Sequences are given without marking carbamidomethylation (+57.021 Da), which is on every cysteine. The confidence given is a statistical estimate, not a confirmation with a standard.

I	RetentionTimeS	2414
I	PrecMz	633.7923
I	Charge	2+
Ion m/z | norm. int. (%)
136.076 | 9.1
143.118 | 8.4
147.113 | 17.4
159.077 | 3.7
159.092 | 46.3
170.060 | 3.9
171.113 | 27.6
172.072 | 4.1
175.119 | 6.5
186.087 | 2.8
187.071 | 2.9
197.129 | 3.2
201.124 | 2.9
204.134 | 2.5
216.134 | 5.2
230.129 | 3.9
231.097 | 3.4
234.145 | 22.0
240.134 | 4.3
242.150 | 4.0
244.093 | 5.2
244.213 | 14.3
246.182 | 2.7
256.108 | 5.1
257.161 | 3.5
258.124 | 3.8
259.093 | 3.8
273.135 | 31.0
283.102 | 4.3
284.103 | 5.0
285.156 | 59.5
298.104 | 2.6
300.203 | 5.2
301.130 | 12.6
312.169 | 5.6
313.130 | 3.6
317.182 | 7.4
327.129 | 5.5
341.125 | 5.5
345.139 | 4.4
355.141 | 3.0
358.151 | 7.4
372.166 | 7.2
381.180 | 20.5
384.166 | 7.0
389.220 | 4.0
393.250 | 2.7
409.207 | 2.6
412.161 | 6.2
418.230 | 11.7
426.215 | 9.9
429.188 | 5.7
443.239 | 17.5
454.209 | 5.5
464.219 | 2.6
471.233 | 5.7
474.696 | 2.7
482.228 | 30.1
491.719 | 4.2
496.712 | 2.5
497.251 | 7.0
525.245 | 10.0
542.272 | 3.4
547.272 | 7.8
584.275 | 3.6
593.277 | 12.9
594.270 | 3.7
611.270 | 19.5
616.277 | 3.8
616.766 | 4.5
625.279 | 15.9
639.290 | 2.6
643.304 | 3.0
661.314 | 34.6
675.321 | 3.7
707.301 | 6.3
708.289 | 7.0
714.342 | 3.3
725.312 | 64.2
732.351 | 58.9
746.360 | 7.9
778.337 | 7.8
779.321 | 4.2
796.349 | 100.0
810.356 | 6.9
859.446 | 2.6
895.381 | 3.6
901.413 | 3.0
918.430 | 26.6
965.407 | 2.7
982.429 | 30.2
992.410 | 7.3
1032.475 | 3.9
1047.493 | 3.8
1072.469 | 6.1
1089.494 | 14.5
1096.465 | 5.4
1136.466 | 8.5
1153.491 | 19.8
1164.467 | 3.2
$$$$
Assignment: LGNWANETM[Oxidation]SK
Match probability: 99%
Close rivals: none close
Calculated monoisotopic mass: 1265.5710 Da | Share of listed intensity explained: 79% | Bond coverage: 10 of 10 | Species: Entamoeba histolytica | Precursor neutral mass: 1265.570 Da | Order not shown by the fragments: none
What each peak is:
147.113: y1 +K
234.145: y2 +S
381.180: y3 +M[Oxidation]
482.228: y4 +T
611.270: y5 +E
725.312: y6 +N
796.349: y7 +A
982.429: y8 +W
491.719: y8++
1096.465: y9 +N
1153.491: y10 +G
171.113: b2 +LG
285.156: b3 +N
471.233: b4 +W
542.272: b5 +A
216.134: y2-H2O
317.182: y3-CH4SO
418.230: y4-CH4SO
464.219: y4-H2O
547.272: y5-CH4SO
661.314: y6-CH4SO
707.301: y6-H2O
708.289: y6-NH3
732.351: y7-CH4SO
778.337: y7-H2O
779.321: y7-NH3
918.430: y8-CH4SO
965.407: y8-NH3
1032.475: y9-CH4SO
1089.494: y10-CH4SO
1136.466: y10-NH3
454.209: b4-NH3
525.245: b5-NH3
639.290: b6-NH3
143.118: a2
257.161: a3
443.239: a4
625.279: precursor-NH3++
172.072: int(GN)
186.087: int(AN)
230.129: int(WA-CO)
231.097: int(ET)
244.093: int(NE)
258.124: int(WA)
273.135: int(NW-CO)
301.130: int(NW)
327.129: int(NET-H2O)
345.139: int(NET)
358.151: int(GNW)
372.166: int(NWA)
429.188: int(GNWA)
159.092: immonium W

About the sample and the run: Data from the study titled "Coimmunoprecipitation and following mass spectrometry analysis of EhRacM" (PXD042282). Sample: Entamoeba histolytica HM-1:IMSS. Sample conditions: strain: HM-1:IMSS; material: trophozoites; genotype: empty vector (pEhEx-HA mock); treatment: DSP crosslinking; medium: BIS medium; extract: anti-HA co-immunoprecipitation eluate. Protease used: trypsin. The peptides were measured on Orbitrap Fusion Lumos.